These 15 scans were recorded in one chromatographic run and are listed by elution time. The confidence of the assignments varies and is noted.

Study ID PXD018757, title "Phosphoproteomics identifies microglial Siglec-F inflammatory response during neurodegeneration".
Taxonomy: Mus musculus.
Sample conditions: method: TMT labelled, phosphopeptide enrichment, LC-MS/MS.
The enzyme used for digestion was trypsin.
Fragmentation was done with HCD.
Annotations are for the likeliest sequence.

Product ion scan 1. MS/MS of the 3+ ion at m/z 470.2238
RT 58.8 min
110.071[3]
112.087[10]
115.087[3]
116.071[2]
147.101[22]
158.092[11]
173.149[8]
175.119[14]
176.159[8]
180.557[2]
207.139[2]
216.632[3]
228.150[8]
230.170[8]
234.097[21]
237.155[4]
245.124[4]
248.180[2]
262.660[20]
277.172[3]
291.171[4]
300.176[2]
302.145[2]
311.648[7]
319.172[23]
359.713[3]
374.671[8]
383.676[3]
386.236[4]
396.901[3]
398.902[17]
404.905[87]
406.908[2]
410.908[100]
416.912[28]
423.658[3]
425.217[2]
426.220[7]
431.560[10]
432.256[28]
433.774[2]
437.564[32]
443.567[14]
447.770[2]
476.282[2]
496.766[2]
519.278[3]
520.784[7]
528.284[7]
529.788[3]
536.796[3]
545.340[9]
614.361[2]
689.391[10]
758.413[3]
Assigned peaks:
175.119 y1+ +R
319.172 y3+ +GS
432.256 y4+ +I
216.632 y4++
545.340 y5+ +I
689.391 y7+ +GS
158.092 y1-NH3+
245.124 y2-NH3+
302.145 y3-NH3+
614.361 y6-H2O+
758.413 y8-H3PO4+
228.150 b2-H3PO4++
311.648 b3-H3PO4++
383.676 b5-H3PO4++
423.658 b5-H2O++
437.564 prec-H3PO4+++
112.087 imm. R-NH3
230.170 intact tag
Match: [+229.1629]-S[+79.9663]RS[+79.9663]GSIIGSR
How sure: 0.60
Next best: [+229.1629]-S[+79.9663]RSGS[+79.9663]IIGSR [0.35]
Positional isomers that this scan does not fully resolve.
Measured neutral mass: 1407.650 Da

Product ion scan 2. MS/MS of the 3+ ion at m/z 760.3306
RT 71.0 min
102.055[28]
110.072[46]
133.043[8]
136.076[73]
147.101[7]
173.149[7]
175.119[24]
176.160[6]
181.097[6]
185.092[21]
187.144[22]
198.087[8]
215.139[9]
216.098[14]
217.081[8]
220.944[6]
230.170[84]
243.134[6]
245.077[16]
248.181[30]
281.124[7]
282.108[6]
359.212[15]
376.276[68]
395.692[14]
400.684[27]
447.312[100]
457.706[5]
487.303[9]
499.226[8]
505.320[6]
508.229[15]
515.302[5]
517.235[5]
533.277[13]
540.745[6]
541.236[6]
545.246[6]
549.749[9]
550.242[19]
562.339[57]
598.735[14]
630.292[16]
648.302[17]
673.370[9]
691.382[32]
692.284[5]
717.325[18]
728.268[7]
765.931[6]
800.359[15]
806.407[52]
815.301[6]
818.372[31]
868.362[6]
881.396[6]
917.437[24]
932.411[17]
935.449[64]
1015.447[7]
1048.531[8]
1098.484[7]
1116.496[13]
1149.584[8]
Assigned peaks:
376.276 y1+ +K[+229.1629]
447.312 y2+ +A
499.226 b6++
1098.484 b7+ +T
549.749 b7++
868.362 y12-H2O++
540.745 b7-H2O++
541.236 b7-NH3++
102.055 imm. E
133.043 imm. C(cam)
136.076 imm. Y
230.170 intact tag
Match: [+229.1629]-S[+79.9663]ENSNRTC[+57.0215]SM[+15.9949]PY[+79.9663]AK[+229.1629]
How sure: 0.25
Next best: [+229.1629]-SENS[+79.9663]NRTC[+57.0215]S[+79.9663]M[+15.9949]PYAK[+229.1629] [0.20]; [+229.1629]-S[+79.9663]ENSNRTC[+57.0215]S[+79.9663]M[+15.9949]PYAK[+229.1629] [0.15]; [+229.1629]-SENS[+79.9663]NRTC[+57.0215]SM[+15.9949]PY[+79.9663]AK[+229.1629] [0.15]
Positional isomers that this scan does not fully resolve.
Measured neutral mass: 2277.970 Da

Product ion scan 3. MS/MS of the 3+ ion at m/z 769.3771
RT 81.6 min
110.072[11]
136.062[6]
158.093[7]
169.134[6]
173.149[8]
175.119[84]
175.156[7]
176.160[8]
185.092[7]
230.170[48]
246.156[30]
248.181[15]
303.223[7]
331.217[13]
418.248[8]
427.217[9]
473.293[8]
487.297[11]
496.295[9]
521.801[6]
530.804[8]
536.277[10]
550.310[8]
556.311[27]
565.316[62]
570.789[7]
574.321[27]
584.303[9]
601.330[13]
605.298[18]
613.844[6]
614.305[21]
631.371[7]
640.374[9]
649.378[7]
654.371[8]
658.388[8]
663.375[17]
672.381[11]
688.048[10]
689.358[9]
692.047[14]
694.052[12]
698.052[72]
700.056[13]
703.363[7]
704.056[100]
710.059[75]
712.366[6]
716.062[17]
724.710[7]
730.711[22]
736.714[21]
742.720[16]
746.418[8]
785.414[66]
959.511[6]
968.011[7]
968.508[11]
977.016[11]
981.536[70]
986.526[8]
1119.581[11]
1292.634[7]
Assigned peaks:
175.119 y1+ +R
601.330 y5+
785.414 y7+ +PS
981.536 y9+ +PV
331.217 b1+ +[+229.1629]-T
418.248 b2+ +S
536.277 b5++ +S[+79.9663]K[+229.1629]E
158.093 y1-NH3+
584.303 y5-NH3+
530.804 b6-H3PO4++
570.789 b6-H2O++
614.305 b7-H3PO4++
712.366 b9-H3PO4++
303.223 a1+
736.714 prec-H3PO4+++
427.217 internal-PTLD
230.170 intact tag
Match: [+229.1629]-TSS[+79.9663]K[+229.1629]ESS[+79.9663]PVPSPTLDR
How sure: 0.60
Next best: [+229.1629]-TSSK[+229.1629]ES[+79.9663]S[+79.9663]PVPSPTLDR [0.20]; [+229.1629]-TSS[+79.9663]K[+229.1629]ES[+79.9663]SPVPSPTLDR [0.15]
Positional isomers that this scan does not fully resolve.
Measured neutral mass: 2305.109 Da

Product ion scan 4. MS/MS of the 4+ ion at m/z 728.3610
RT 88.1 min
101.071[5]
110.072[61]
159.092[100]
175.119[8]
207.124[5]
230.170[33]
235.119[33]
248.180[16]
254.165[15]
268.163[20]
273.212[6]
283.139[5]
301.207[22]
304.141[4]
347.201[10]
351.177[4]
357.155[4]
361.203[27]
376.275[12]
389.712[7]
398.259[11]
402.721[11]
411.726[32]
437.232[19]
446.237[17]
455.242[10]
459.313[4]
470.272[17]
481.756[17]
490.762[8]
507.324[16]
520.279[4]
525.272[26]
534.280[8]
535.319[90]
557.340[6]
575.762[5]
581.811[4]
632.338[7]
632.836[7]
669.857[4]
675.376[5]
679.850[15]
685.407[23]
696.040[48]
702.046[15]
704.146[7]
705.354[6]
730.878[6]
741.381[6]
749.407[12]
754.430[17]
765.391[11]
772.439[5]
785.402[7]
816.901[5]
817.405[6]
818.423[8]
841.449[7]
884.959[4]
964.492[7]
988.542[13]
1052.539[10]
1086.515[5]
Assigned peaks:
376.275 y1+ +K[+229.1629]
749.407 y4+ +PEM[+15.9949]
575.762 y7++ +PHS[+79.9663]
301.207 b1+ +[+229.1629]-A
398.259 b2+ +P
535.319 b3+ +H
268.163 b3++
361.203 b4++ +W
411.726 b5++ +T
455.242 b6++ +S
490.762 b7++ +A
534.280 b8++ +S
741.381 b12++
459.313 y2-CH4SO+
685.407 y4-CH4SO+
818.423 y5-H3PO4+
1052.539 y7-H3PO4+
1086.515 y7-CH4SO+
816.901 y13-H3PO4++
402.721 b5-H2O++
446.237 b6-H2O++
481.756 b7-H2O++
525.272 b8-H2O++
581.811 b9-H2O++
632.338 b10-H2O++
273.212 a1+
507.324 a3+
207.124 internal-PH-CO
235.119 internal-PH
351.177 internal-AAAH
110.072 imm. H
159.092 imm. W
230.170 intact tag
632.836 b10-H2O++ M+1
817.405 y13-H3PO4++ M+1
Match: [+229.1629]-APHWTSASLTEAAAHPHS[+79.9663]PEM[+15.9949]K[+229.1629]
How sure: 0.98
Modifications: a TMT 6/10/11-plex tag on the N-terminus, phosphorylation on S18, oxidation on M21 and a TMT 6/10/11-plex tag on K22
Theoretical neutral mass: 2909.3937 Da
Cleavages seen: 12 of 21
Measured neutral mass: 2909.415 Da

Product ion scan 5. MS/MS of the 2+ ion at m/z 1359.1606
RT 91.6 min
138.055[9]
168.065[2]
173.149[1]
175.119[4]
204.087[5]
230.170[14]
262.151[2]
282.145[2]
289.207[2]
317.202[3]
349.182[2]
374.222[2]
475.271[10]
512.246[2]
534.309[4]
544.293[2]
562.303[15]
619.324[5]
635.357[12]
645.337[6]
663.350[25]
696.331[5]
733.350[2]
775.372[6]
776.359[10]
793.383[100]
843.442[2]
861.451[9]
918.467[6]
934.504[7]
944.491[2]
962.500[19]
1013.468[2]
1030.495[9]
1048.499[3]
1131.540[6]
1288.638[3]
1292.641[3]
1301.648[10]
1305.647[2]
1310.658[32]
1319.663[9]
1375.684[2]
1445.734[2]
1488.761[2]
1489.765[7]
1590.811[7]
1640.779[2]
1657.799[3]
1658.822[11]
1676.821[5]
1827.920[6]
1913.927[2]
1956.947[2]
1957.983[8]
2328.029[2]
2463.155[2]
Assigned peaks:
175.119 y1+ +R
262.151 y2+ +S
349.182 y3+ +S
512.246 y4+ +Y
696.331 y6+ +PS
793.383 y7+ +P
1048.499 y10+ +PGT
317.202 b1+ +[+229.1629]-S
374.222 b2+ +G
475.271 b3+ +T
562.303 b4+ +S
663.350 b5+ +T
861.451 b7+ +PT
962.500 b8+ +T
1375.684 b13+
1488.761 b14+ +I
775.372 y7-H2O+
776.359 y7-NH3+
1030.495 y10-H2O+
1131.540 y11-H3PO4+
1956.947 y20-H3PO4+
544.293 b4-H2O+
645.337 b5-H2O+
843.442 b7-H2O+
944.491 b8-H2O+
289.207 a1+
534.309 a4+
635.357 a5+
934.504 a8+
282.145 internal-PPS
230.170 intact tag
Match: [+229.1629]-SGTSTPTTPGSTAIT[+79.9663]PGTPPSYSSR
How sure: 0.60
Next best: [+229.1629]-SGTSTPTTPGSTAITPGT[+79.9663]PPSYSSR [0.40]
Positional isomers that this scan does not fully resolve.
Measured neutral mass: 2716.307 Da

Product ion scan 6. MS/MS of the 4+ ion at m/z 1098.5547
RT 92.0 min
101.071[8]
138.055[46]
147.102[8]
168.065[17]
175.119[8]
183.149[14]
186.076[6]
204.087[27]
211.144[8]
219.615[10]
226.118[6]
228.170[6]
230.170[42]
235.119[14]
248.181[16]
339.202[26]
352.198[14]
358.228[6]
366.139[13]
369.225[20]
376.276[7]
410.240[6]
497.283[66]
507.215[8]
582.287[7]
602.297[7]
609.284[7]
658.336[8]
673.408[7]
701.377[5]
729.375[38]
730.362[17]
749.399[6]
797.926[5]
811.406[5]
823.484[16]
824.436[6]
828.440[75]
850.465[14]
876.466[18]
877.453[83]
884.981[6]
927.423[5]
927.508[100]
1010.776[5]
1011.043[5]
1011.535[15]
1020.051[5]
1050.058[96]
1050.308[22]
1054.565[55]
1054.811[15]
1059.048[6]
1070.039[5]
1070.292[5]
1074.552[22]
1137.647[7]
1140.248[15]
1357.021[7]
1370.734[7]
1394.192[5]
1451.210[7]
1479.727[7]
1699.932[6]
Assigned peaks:
175.119 y1+ +R
369.225 y3+ +PP
497.283 y5+ +GA
876.466 y9+
358.228 b1+ +[+229.1629]-Q
658.336 b4+ +ENG
729.375 b5+ +A
828.440 b6+ +V
927.508 b7+ +V
1137.647 b9+ +PL
352.198 y3-NH3+
1699.932 y15-NH3+
850.465 y15-NH3++
701.377 a5+
226.118 internal-GPA
339.202 internal-PLQ
410.240 internal-PLQA
582.287 internal-PLQAGD
101.071 imm. Q
230.170 intact tag
Match: [+229.1629]-QENGAVVPLQAGDGEEGPAPQPHS[+79.9663]PPSTK[+229.1629]TPPANGAPPR
How sure: 0.70
Next best: [+229.1629]-QENGAVVPLQAGDGEEGPAPQPHSPPSTK[+229.1629]T[+79.9663]PPANGAPPR [0.15]
Positional isomers that this scan does not fully resolve.
Measured neutral mass: 4390.190 Da

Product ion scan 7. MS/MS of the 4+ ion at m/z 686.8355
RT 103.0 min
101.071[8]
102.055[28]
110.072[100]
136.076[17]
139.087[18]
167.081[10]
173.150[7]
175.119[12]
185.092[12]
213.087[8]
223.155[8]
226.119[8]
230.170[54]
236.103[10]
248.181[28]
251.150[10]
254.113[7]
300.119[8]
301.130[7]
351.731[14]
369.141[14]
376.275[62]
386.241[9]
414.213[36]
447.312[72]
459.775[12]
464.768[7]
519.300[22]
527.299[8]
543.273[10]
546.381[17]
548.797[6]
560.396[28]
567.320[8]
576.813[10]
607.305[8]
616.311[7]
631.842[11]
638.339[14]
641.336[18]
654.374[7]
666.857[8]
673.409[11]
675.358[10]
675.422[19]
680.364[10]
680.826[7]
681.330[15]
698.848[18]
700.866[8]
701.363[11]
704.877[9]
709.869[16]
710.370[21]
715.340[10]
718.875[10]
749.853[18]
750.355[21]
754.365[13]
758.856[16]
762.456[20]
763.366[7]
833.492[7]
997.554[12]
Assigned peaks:
376.275 y1+ +K[+229.1629]
447.312 y2+ +A
560.396 y3+ +L
675.422 y4+ +D
762.456 y5+ +S
351.731 b2++ +[+229.1629]-K[+229.1629]D
616.311 b6++
680.826 b7++ +E
464.768 y7-H3PO4++
386.241 b3-H3PO4++
459.775 b4-H3PO4++
543.273 b5-H2O++
567.320 b6-H3PO4++
607.305 b6-H2O++
631.842 b7-H3PO4++
675.358 b8-H3PO4++
715.340 b8-H2O++
718.875 b9-H3PO4++
758.856 b9-H2O++
300.119 internal-PSD
101.071 imm. Q
102.055 imm. E
230.170 intact tag
Match: [+229.1629]-K[+229.1629]DS[+79.9663]FSQESSPSS[+79.9663]PSDLAK[+229.1629]
How sure: 0.75
Next best: [+229.1629]-K[+229.1629]DS[+79.9663]FSQESS[+79.9663]PSSPSDLAK[+229.1629] [0.15]
Positional isomers that this scan does not fully resolve.
Measured neutral mass: 2743.313 Da

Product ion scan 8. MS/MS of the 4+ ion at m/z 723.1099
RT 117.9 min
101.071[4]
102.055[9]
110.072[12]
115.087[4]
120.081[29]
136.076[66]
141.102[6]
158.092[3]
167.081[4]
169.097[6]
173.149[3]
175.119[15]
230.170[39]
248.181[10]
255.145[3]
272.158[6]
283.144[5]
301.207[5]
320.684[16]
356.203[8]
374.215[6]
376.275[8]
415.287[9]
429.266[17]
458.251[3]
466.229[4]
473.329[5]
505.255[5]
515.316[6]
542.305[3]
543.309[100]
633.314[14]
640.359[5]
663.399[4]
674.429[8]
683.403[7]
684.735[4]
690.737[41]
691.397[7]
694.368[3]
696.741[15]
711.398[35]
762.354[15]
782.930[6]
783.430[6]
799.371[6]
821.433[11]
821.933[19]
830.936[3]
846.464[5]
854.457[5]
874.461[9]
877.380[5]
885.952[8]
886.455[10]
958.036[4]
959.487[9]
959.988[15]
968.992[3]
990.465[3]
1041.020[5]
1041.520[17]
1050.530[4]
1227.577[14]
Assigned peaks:
175.119 y1+ +R
374.215 y4+ +AGA
505.255 y5+ +M
633.314 y7+ +GA
762.354 y8+ +E
877.380 y9+ +D
990.465 y10+ +L
301.207 b1+ +[+229.1629]-A
429.266 b2+ +Q
543.309 b3+ +N
640.359 b4+ +P
711.398 b5+ +A
874.461 b6+ +Y
782.930 b10++
158.092 y1-NH3+
356.203 y4-H2O+
1227.577 y13-H3PO4+
821.433 y15-H3PO4++
885.952 y16-H3PO4++
959.487 y17-H3PO4++
1041.020 y18-H3PO4++
694.368 b5-NH3+
958.036 b14-H3PO4++
515.316 a3+
683.403 a5+
846.464 a6+
141.102 internal-PA-CO
169.097 internal-PA
415.287 internal-GK[+229.1629]
691.397 internal-FEGK[+229.1629]
101.071 imm. Q
102.055 imm. E
120.081 imm. F
136.076 imm. Y
230.170 intact tag
783.430 b10++ M+1
821.933 y15-H3PO4++ M+1
886.455 y16-H3PO4++ M+1
959.988 y17-H3PO4++ M+1
Match: [+229.1629]-AQNPAYFEGK[+229.1629]PAS[+79.9663]LDEGAMAGAR
How sure: 0.99
Modifications: a TMT 6/10/11-plex tag on the N-terminus, a TMT 6/10/11-plex tag on K10 and phosphorylation on S13
Theoretical neutral mass: 2888.3934 Da
Cleavages seen: 14 of 22
Measured neutral mass: 2888.410 Da

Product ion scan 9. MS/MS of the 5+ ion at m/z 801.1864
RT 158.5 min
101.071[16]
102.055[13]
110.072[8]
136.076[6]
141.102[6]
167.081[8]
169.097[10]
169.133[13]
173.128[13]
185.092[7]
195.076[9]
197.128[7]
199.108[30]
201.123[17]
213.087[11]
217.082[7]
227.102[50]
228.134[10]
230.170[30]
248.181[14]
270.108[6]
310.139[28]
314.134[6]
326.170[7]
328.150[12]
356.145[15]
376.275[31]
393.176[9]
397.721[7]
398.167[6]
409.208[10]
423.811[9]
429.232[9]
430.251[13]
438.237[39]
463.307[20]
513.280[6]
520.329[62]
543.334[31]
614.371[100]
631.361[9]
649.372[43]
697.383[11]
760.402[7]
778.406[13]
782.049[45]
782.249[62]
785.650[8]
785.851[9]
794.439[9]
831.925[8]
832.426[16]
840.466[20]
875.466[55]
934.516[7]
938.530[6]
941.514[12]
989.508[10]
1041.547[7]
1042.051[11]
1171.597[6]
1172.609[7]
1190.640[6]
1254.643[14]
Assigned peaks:
376.275 y1+ +K[+229.1629]
463.307 y2+ +S
520.329 y3+ +G
649.372 y4+ +E
778.406 y5+ +E
875.466 y6+ +P
438.237 y6++
989.508 y7+ +N
430.251 b2+ +[+229.1629]-AE
543.334 b3+ +L
614.371 b4+ +A
840.466 b6+ +PE
941.514 b7+ +T
1171.597 b9+ +TE
631.361 y4-H2O+
760.402 y5-H2O+
429.232 y6-H2O++
1172.609 y9-NH3+
1254.643 b10-H3PO4+
141.102 internal-AP-CO
169.097 internal-AP
169.133 internal-PV-CO
173.128 internal-TV-CO
197.128 internal-PV
199.108 internal-PE-CO
201.123 internal-TV
217.082 internal-TD
227.102 internal-PE
228.134 internal-VQ
310.139 internal-PET-H2O
326.170 internal-PVE
328.150 internal-PET
356.145 internal-PEE
101.071 imm. Q
102.055 imm. E
230.170 intact tag
Match: [+229.1629]-AELAPETTET[+79.9663]PVET[+79.9663]PETVQATDLSLNPEEGSK[+229.1629]
How sure: 0.45
Next best: [+229.1629]-AELAPETTET[+79.9663]PVETPETVQATDLS[+79.9663]LNPEEGSK[+229.1629] [0.10]; [+229.1629]-AELAPETTET[+79.9663]PVETPET[+79.9663]VQATDLSLNPEEGSK[+229.1629] [0.10]; [+229.1629]-AELAPETTET[+79.9663]PVETPETVQAT[+79.9663]DLSLNPEEGSK[+229.1629] [0.05]
Positional isomers that this scan does not fully resolve.
Measured neutral mass: 4000.896 Da

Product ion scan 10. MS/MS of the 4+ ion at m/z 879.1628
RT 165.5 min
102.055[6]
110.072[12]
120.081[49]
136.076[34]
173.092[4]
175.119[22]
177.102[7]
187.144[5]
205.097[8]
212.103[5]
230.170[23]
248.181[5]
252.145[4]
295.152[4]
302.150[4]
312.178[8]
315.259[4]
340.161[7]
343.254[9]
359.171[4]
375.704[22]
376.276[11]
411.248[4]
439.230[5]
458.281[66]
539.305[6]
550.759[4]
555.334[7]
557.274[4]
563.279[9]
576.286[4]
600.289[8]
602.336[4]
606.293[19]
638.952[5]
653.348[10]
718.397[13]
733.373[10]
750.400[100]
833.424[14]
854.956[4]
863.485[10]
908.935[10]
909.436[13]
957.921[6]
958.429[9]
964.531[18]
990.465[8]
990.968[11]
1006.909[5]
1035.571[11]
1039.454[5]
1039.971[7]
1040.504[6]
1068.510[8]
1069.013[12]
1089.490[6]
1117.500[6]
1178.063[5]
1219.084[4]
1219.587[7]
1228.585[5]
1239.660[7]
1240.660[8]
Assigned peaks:
175.119 y1+ +R
312.178 y2+ +H
411.248 y3+ +V
539.305 y4+ +Q
653.348 y5+ +N
750.400 y6+ +P
375.704 y6++
863.485 y7+ +L
964.531 y8+ +T
1035.571 y9+ +A
1239.660 y11+ +GF
343.254 b1+ +[+229.1629]-L
458.281 b2+ +D
555.334 b3+ +P
718.397 b4+ +Y
833.424 b5+ +D
1006.909 b12++
295.152 y2-NH3+
733.373 y6-NH3+
957.921 b12-H3PO4++
1039.454 b13-H3PO4++
1117.500 b15-H3PO4++
315.259 a1+
173.092 internal-AT
177.102 internal-GF-CO
205.097 internal-GF
212.103 internal-PN
340.161 internal-PNQ
439.230 internal-PNQV
576.286 internal-PNQVH
602.336 internal-DK[+229.1629]E
102.055 imm. E
110.072 imm. H
120.081 imm. F
136.076 imm. Y
230.170 intact tag
958.429 b12-H3PO4++ M+1
1240.660 y11+ M+1
Match: [+229.1629]-LDPYDS[+79.9663]S[+79.9663]EDDK[+229.1629]EYVGFATLPNQVHR
How sure: 0.85
Next best: [+229.1629]-LDPYDSS[+79.9663]EDDK[+229.1629]EY[+79.9663]VGFATLPNQVHR [0.05]; [+229.1629]-LDPYDS[+79.9663]SEDDK[+229.1629]EY[+79.9663]VGFATLPNQVHR [0.05]
Positional isomers that this scan does not fully resolve.
Modifications: a TMT 6/10/11-plex tag on the N-terminus, phosphorylation on S6, phosphorylation on S7 and a TMT 6/10/11-plex tag on K11
Theoretical neutral mass: 3512.5944 Da
Cleavages seen: 16 of 24
Measured neutral mass: 3512.622 Da

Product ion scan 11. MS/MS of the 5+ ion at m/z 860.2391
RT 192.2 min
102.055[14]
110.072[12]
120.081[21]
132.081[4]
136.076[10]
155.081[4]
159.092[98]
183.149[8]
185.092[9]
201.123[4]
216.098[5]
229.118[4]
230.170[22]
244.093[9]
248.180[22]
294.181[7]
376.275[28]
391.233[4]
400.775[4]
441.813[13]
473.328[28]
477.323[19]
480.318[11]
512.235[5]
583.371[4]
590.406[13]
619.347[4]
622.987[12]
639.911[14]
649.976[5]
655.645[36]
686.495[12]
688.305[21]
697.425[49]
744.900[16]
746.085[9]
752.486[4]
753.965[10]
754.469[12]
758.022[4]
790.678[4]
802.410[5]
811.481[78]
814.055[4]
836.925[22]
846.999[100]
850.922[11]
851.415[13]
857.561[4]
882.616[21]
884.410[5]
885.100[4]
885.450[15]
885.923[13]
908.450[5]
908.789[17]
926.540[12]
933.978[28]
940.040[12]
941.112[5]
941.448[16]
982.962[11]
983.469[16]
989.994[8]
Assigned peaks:
376.275 y1+ +K[+229.1629]
473.328 y2+ +P
480.318 y4++ +EK[+229.1629]
688.305 y13+++
686.495 b2+ +[+229.1629]-K[+229.1629]V
882.616 b4+ +PV
441.813 b4++
583.371 b7++ +PEG
639.911 b8++ +L
697.425 b9++ +D
753.965 b10++ +L
811.481 b11++ +D
846.999 b12++ +A
940.040 b13++ +W
744.900 y9-H3PO4++
802.410 y10-H3PO4++
982.962 y13-H3PO4++
201.123 internal-LD-CO
216.098 internal-NE-CO
229.118 internal-LD
244.093 internal-NE
294.181 internal-PVP
512.235 internal-PEGLD
102.055 imm. E
159.092 imm. W
230.170 intact tag
754.469 b10++ M+1
983.469 y13-H3PO4++ M+1
Match: [+229.1629]-K[+229.1629]VPVPEGLDLDAWINEPPS[+79.9663]DS[+79.9663]ESEDEK[+229.1629]PK[+229.1629]
How sure: 0.65
Next best: [+229.1629]-K[+229.1629]VPVPEGLDLDAWINEPPS[+79.9663]DSES[+79.9663]EDEK[+229.1629]PK[+229.1629] [0.35]
Positional isomers that this scan does not fully resolve.
Measured neutral mass: 4296.159 Da

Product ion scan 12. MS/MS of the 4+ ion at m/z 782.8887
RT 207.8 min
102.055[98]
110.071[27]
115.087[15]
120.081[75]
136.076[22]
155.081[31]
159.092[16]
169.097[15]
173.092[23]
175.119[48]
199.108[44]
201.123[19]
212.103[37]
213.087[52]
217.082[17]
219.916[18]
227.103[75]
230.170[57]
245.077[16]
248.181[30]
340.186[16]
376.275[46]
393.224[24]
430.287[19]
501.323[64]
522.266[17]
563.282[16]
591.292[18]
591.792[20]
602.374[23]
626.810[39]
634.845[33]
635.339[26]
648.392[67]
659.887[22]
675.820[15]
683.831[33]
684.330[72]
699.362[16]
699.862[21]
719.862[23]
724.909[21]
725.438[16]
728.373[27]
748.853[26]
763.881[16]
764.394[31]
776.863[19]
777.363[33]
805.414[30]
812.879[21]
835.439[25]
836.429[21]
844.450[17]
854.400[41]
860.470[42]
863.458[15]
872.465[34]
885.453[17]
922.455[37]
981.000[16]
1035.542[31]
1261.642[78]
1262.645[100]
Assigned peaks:
175.119 y1+ +R
393.224 y3+ +AF
522.266 y4+ +E
764.394 y6+ +LE
922.455 y8+ +SA
1035.542 y9+ +L
1261.642 y11+ +PE
591.292 b8++
626.810 b9++ +A
683.831 b10++ +N
776.863 b12++ +EG
634.845 b10-H3PO4++
699.362 b11-H3PO4++
854.400 b14-NH3++
340.186 internal-PEL
102.055 imm. E
120.081 imm. F
230.170 intact tag
591.792 b8++ M+1
684.330 b10++ M+1
699.862 b11-H3PO4++ M+1
777.363 b12++ M+1
1262.645 y11+ M+1
Match: [+229.1629]-RLSLES[+79.9663]EGANEGATAAPELSALEEAFR picked at isotope +1
How sure: 0.90
Modifications: a TMT 6/10/11-plex tag on the N-terminus and phosphorylation on S6
Theoretical neutral mass: 3126.5073 Da
Cleavages seen: 11 of 26
Measured neutral mass: 3127.526 Da (M+1 peak)

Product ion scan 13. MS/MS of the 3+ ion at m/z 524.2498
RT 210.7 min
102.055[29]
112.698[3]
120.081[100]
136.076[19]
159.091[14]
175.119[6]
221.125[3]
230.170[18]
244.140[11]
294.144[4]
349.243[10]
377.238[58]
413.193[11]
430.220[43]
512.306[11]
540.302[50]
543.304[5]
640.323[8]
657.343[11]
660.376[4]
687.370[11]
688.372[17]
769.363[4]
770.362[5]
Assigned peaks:
175.119 y1+ +R
377.238 b1+ +[+229.1629]-F
540.302 b2+ +Y
687.370 b3+ +F
244.140 y2-H3PO4+
430.220 y3-H3PO4+
543.304 y4-H3PO4+
657.343 y5-H3PO4+
349.243 a1+
512.306 a2+
102.055 imm. E
120.081 imm. F
136.076 imm. Y
159.091 imm. W
230.170 intact tag
Match: [+229.1629]-FYFENLWS[+79.9663]R
How sure: 0.99
Modifications: a TMT 6/10/11-plex tag on the N-terminus and phosphorylation on S8
Theoretical neutral mass: 1569.7220 Da
Cleavages seen: 4 of 8
Measured neutral mass: 1569.728 Da

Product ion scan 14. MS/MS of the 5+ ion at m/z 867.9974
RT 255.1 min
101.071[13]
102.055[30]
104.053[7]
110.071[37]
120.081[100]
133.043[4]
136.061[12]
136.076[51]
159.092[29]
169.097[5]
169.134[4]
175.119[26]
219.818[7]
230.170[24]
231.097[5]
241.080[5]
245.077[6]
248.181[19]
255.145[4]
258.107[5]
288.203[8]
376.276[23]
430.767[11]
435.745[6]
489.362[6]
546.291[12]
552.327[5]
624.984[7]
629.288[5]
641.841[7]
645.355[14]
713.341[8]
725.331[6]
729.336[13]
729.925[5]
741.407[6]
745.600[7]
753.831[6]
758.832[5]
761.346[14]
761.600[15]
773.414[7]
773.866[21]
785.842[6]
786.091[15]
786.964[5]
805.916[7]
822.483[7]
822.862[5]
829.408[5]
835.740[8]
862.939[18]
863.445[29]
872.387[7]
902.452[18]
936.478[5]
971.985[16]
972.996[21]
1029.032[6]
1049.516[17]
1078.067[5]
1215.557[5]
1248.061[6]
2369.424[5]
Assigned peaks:
175.119 y1+ +R
288.203 y2+ +I
546.291 y4+ +EE
645.355 y5+ +V
773.414 y6+ +Q
902.452 y7+ +E
1049.516 y8+ +F
430.767 b4++
629.288 b7++ +S[+79.9663]DD
822.862 b10++ +EEE
872.387 b11++ +V
785.842 y12-NH3++
773.866 b10-H3PO4++
101.071 imm. Q
102.055 imm. E
104.053 imm. M
110.071 imm. H
120.081 imm. F
230.170 intact tag
Match: [+229.1629]-SAK[+229.1629]DS[+79.9663]DDEEEVVHVDRDHFM[+15.9949]DEFFEQVEEIR
How sure: 0.75
Next best: [+229.1629]-S[+79.9663]AK[+229.1629]DSDDEEEVVHVDRDHFM[+15.9949]DEFFEQVEEIR [0.15]
Positional isomers that this scan does not fully resolve.
Measured neutral mass: 4334.951 Da

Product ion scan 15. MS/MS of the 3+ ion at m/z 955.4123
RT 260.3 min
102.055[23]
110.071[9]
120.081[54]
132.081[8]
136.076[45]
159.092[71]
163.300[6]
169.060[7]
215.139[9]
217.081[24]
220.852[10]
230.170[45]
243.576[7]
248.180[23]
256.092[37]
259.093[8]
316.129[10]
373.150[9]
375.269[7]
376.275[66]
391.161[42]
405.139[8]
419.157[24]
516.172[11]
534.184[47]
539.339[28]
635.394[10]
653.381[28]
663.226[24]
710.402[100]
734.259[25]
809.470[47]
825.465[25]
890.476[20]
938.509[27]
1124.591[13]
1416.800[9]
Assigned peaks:
376.275 y1+ +K[+229.1629]
539.339 y2+ +Y
653.381 y3+ +N
710.402 y4+ +G
809.470 y5+ +V
938.509 y6+ +E
1124.591 y7+ +W
169.060 b2-H2O+
256.092 b3-H3PO4+
419.157 b4-H3PO4+
534.184 b5-H3PO4+
663.226 b6-H3PO4+
734.259 b7-H3PO4+
102.055 a1+
215.139 internal-IT
217.081 internal-SE
259.093 internal-EE
316.129 internal-WE
120.081 imm. F
136.076 imm. Y
159.092 imm. W
230.170 intact tag
Match: [+42.0106]-SGS[+79.9663]YDEASEEITDSFWEVGNYK[+229.1629]
How sure: 0.55
Next best: [+42.0106]-S[+79.9663]GSYDEASEEITDSFWEVGNYK[+229.1629] [0.40]
Positional isomers that this scan does not fully resolve.
Measured neutral mass: 2863.215 Da